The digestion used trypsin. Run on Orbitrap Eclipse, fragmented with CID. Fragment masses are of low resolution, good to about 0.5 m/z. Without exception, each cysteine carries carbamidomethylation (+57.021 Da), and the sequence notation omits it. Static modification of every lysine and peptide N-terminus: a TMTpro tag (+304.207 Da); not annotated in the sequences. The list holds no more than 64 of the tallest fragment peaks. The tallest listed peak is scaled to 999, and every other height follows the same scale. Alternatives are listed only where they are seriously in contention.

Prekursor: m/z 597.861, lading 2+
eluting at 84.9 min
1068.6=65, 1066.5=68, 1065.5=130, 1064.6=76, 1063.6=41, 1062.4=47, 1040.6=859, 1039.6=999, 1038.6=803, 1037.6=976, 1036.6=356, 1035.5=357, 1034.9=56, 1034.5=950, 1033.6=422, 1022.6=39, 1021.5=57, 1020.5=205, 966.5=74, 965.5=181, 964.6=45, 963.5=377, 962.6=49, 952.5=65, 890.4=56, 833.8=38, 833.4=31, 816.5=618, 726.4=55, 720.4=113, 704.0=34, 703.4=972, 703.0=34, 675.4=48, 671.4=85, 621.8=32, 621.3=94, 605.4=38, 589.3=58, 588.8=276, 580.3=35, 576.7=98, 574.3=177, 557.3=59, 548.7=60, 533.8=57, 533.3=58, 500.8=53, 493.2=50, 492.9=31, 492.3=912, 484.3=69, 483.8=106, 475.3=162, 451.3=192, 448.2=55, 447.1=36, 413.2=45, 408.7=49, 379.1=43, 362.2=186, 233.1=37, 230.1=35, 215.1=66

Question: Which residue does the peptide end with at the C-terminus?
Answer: The residue is arginine (R).

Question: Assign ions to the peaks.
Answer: 379.1 y3 | 492.3 y4 | 621.3 y5 | 720.4 y6 | 833.4 y7 | 362.2 b1 | 475.3 b2 | 574.3 b3 | 703.4 b4 | 816.5 b5 | 963.5 b6 | 1020.5 b7 | 215.1 y2-NH3 | 675.4 a4 | 588.8 parent-H2O²⁺ | 964.6 b6 isotope | 1021.5 b7 isotope

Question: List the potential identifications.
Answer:
1. GLVEIFGR (confidence 0.99)

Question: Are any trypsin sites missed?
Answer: Count: 0.